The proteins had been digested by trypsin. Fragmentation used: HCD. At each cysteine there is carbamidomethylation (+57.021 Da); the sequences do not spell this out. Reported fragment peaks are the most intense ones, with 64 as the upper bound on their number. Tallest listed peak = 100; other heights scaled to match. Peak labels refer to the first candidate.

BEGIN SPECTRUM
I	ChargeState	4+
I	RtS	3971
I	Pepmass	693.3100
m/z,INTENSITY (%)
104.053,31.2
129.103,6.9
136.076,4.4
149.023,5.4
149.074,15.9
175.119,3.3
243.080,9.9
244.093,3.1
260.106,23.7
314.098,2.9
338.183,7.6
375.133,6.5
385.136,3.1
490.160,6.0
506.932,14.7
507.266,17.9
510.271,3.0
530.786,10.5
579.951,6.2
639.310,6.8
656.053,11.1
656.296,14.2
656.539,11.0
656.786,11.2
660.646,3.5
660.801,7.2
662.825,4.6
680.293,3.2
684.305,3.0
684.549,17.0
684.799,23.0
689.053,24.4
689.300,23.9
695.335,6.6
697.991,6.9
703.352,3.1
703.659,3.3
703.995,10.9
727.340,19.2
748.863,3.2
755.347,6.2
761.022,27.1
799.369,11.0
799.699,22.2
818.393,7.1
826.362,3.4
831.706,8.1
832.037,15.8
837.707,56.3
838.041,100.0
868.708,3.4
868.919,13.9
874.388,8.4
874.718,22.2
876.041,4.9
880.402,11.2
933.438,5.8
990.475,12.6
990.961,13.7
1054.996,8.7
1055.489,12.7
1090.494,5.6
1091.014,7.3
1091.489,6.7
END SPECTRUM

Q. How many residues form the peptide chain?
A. 23 amino acid residues.

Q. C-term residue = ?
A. Arginine, written R.

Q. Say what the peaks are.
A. y1 at 175.119; y5^2 at 338.183; y8^2 at 510.271; y10^2 at 639.310; y11^2 at 703.352; y13^2 at 818.393; y14^2 at 868.919; y15^2 at 933.438; y16^2 at 990.475; y16^3 at 660.646; y17^2 at 1054.996; y17^3 at 703.659; y18^2 at 1090.494; y18^3 at 727.340; y19^3 at 761.022; y20^3 at 799.369; y21^3 at 837.707; y22^3 at 880.402; b2 at 260.106; b3 at 375.133; b4 at 490.160; y7-17 at 874.388; b2-17 at 243.080; p-17^4 at 689.053; internal QN[+0.9840] at 244.093; M immonium at 104.053; p-17^4+i at 689.300; y20^3+i at 799.699; y21^3+i at 838.041; y17^2+i at 1055.489

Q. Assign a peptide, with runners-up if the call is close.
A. MQN[+0.9840]DTAENETTEKEEKSESRQER (strong, 95%)

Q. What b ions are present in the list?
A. b2, b3 and b4.

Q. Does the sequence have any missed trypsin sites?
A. 3 skipped, after K13, K16 and R20.

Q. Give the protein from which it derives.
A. Caldesmon (CALD1, Q05682), residues 137 to 159.

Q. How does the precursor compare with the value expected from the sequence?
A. m/z calculated: 693.3072. Resulting error: +4.1 ppm.